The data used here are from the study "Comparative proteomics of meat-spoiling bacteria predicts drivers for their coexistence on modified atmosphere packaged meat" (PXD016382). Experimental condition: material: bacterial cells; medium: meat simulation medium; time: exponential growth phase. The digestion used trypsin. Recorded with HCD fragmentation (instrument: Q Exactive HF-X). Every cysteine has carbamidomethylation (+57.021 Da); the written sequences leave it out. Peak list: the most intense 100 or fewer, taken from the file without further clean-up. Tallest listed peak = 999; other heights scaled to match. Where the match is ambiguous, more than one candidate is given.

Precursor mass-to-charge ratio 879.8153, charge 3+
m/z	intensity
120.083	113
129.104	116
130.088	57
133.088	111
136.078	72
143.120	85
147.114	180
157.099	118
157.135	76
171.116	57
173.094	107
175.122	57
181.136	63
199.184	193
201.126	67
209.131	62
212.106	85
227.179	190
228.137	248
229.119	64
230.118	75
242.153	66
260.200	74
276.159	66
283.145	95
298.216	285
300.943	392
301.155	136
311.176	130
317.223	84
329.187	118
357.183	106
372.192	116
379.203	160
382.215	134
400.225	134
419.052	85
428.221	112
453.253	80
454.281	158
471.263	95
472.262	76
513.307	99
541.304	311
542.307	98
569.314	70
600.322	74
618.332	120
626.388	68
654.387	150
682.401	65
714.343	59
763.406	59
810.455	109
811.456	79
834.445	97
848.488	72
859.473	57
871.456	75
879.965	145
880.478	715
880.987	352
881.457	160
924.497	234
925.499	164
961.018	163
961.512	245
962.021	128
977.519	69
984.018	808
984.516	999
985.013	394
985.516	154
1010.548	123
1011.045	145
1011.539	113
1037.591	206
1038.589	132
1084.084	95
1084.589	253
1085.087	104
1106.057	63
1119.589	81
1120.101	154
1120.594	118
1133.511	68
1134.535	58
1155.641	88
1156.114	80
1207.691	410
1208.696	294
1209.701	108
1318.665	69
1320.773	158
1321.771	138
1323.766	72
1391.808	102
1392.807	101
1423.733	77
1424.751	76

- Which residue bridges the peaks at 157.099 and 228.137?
  Subtraction gives 71.038, which matches the residue mass of alanine (A) (71.037).

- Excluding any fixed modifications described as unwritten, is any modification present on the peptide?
  Nope.

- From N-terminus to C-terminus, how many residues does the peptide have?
  27 residues long.

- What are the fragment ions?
  1207.691 [y12+]; 1208.696 [y12+ M+1]; 298.216 [internal-LAI]; 228.137 [b3+]; 961.512 [y19++ M+1]; 924.497 [y9+]; 1037.591 [y10+]; 147.114 [y1+]; 925.499 [y9+ M+1]; 961.018 [y19++]; 454.281 [y4+]; 1320.773 [y13+]; 1011.045 [y20++ M+1]; 1321.771 [y13+ M+1]; 301.155 [internal-GATA]; 400.225 [b5+]; 382.215 [b5-H2O+]; 1038.589 [y10+ M+1]; 311.176 [b4-H2O+]; 962.021 [y19++ M+2]; 1010.548 [y20++]; 618.332 [b7+]; 329.187 [b4+]; 157.099 [b2+]; 129.104 [a2+]; 120.083 [F immonium]; 1011.539 [y20++ M+2]; 810.455 [y8+]; 1209.701 [y12+ M+2]; 357.183 [internal-GALD]; 1391.808 [y14+]; 1392.807 [y14+ M+1]; 471.263 [b6+]; 1084.084 [y21++]; 212.106 [internal-GAT-H2O]; 317.223 [y3+]; 1119.589 [y22++]; 453.253 [b6-H2O+]; 811.456 [y8+ M+1]; 871.456 [b10-H2O+]; 230.118 [internal-GAT]; 600.322 [b7-H2O+]; 260.200 [y2+]; 569.314 [y5+]; 1133.511 [b12+]; 242.153 [internal-AIG]; 682.401 [y6+]; 130.088 [y1-NH3+]

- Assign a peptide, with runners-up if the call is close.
  VGATAAFVGDDELAIGILNGALDHGIK, probability 99%

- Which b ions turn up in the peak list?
  b2, b3, b4, b5, b6, b7 and b12.

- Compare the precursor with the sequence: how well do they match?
  The theoretical m/z is 879.8009, which gives an error of +16.3 ppm.

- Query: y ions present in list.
  y1, y2, y3, y4, y5, y6, y8, y9, y10, y12, y13, y14, y19, y20, y21 and y22.

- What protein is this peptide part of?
  Catabolite control protein A (ccpA, A0A4R9CF12, Carnobacterium divergens), residues 239 to 265.